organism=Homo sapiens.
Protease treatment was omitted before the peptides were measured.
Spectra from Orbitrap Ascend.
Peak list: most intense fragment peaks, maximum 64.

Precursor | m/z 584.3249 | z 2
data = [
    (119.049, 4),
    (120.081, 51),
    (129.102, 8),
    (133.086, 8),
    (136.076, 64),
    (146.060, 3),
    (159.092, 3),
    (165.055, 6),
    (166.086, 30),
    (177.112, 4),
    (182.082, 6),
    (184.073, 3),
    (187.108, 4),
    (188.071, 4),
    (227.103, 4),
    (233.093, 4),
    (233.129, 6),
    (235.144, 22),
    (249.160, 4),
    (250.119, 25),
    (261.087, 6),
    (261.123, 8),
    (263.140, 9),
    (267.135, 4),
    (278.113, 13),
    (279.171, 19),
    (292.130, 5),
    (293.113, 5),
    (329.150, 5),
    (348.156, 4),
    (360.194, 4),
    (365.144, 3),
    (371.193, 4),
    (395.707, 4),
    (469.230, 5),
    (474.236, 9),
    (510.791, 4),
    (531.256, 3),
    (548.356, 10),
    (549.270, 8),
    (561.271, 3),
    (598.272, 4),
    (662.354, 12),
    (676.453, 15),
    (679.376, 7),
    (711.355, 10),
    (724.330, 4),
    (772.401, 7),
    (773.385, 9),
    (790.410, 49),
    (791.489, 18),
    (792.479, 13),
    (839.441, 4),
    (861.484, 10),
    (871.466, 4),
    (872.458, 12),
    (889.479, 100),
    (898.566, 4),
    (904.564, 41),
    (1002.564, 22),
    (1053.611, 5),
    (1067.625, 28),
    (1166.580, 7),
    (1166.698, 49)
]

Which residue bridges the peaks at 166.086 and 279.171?
A residue mass of 113.084, that of leucine or isoleucine (L/I), matches the observed gap of 113.085.

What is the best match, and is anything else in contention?
KYQELQVLF, high, 99%

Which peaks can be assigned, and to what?
120.081 Imm-F, 136.076 Imm-Y, 166.086 y1, 279.171 y2, 292.130 internal-YQ, 371.193 internal-QEL, 395.707 b6^2, 531.256 b4-18, 549.270 b4, 662.354 b5, 772.401 b6-18, 773.385 b6-17, 790.410 b6, 861.484 a7, 871.466 b7-18, 872.458 b7-17, 889.479 b7, 1002.564 b8
Apparently also in the isolation window: VYLDKFIRL [z=2] - 263.140 b2, 548.356 y4, 676.453 y5, 904.564 y7, 1067.625 y8